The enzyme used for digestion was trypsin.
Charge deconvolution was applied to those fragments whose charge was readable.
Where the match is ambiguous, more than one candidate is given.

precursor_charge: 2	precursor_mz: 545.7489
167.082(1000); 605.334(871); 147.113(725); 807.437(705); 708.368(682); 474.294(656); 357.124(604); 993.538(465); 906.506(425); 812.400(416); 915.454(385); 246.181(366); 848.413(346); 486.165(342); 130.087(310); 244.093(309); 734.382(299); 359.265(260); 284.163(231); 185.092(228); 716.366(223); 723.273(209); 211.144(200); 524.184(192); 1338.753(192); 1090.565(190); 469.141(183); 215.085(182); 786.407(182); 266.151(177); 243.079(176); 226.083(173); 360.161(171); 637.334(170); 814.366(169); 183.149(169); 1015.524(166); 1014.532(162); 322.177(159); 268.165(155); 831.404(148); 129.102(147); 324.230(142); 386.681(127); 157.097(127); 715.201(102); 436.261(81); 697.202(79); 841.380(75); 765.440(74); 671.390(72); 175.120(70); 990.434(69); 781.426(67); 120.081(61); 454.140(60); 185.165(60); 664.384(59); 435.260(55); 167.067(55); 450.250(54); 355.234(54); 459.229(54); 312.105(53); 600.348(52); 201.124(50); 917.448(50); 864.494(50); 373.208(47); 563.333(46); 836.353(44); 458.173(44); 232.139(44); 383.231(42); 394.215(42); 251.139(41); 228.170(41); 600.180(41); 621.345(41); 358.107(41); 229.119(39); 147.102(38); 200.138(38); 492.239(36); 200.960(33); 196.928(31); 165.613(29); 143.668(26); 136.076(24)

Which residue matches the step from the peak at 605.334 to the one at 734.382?
Delta = 129.048; match: glutamate (E) (residue mass 129.043).

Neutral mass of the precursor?
Neutral mass: 1089.483 Da; formula: (m/z − 1.00728) × 2.

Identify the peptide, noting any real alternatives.
(-17.03)-QMNEMDLVK, probability 99%

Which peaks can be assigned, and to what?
{"y1": 147.113, "y2": 246.181, "y3": 359.265, "y4": 474.294, "y5": 605.334, "y6": 734.382, "y7": 848.413, "b2": 243.079, "b3": 357.124, "b4": 486.165, "y1-H2O": 129.102, "y1-NH3": 130.087, "y2-H2O": 228.170, "y6-H2O": 716.366, "y7-NH3": 831.404, "b4-NH3": 469.141, "b5-NH3": 600.180, "b6-NH3": 715.201, "a2": 215.085, "a4": 458.173, "internal MDL": 360.161, "internal MDLV": 459.229}

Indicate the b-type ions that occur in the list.
b2, b3 and b4.